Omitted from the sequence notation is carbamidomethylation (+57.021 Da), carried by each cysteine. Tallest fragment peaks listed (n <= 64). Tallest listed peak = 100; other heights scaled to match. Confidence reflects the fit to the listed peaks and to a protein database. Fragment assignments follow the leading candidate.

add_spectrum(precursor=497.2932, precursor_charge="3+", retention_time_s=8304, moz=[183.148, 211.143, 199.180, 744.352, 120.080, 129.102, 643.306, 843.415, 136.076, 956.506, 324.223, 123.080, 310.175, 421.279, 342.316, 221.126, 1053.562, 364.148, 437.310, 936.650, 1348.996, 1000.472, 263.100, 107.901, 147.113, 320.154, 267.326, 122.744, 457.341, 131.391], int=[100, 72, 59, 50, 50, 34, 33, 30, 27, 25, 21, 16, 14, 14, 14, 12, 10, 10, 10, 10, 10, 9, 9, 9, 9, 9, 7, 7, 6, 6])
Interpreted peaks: 120.080 [imm F], 129.102 [y(1)-18], 136.076 [imm Y], 147.113 [y(1)], 183.148 [internal LP-28], 199.180 [a(2)], 211.143 [internal LP], 263.100 [internal FD], 310.175 [y(2)], 324.223 [b(3)], 364.148 [internal TFD], 421.279 [internal LPIP], 437.310 [b(4)], 643.306 [y(5)], 744.352 [y(6)], 843.415 [y(7)], 956.506 [y(8)], 1053.562 [y(9)]
Proposed sequence: LLPIPLVTFDAYK [90%]; else LPLIPLVTFDAYK [5%]
The order of two neighbouring residues is in doubt.
PTMs: none
Calculated monoisotopic mass: 1488.8592 Da
Bonds covered: 8 of 12
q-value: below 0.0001
Taxon: Mytilus edulis
Observed mass: 1488.858 Da

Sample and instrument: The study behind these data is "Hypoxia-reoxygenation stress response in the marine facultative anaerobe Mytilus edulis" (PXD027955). Derived from Mytilus edulis. Conditions of this sample: material: digestive gland mitochondria; extract: phosphoprotein enrichment; treatment: normoxic control. The peptides result from digestion with trypsin. Acquired on Q Exactive.